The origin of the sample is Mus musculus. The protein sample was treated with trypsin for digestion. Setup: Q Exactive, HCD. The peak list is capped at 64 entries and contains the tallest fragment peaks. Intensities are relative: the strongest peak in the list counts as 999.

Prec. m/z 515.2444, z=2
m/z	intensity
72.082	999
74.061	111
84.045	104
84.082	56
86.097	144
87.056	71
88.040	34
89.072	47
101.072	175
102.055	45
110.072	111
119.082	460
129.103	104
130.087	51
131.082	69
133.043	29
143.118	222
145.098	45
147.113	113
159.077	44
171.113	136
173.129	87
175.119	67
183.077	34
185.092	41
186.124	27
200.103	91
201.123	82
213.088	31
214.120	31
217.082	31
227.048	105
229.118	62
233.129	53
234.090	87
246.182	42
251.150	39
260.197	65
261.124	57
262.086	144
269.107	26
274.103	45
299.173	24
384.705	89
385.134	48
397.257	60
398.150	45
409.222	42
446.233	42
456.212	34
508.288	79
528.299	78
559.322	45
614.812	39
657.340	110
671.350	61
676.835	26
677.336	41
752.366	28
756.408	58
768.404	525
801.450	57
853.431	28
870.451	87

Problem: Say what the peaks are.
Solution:
72.082 → immonium V
74.061 → a1
133.043 → immonium C(cam)
175.119 → y1
234.090 → a2
262.086 → b2
384.705 → y6^2+
409.222 → y3
456.212 → y7-NH3^2+
508.288 → y4
671.350 → y5
768.404 → y6

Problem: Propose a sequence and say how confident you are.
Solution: {"TC[Carbamidomethyl]PYVSFR": "99%"}

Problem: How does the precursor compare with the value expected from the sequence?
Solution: theoretical_mz=515.2448; error=-0.7 ppm.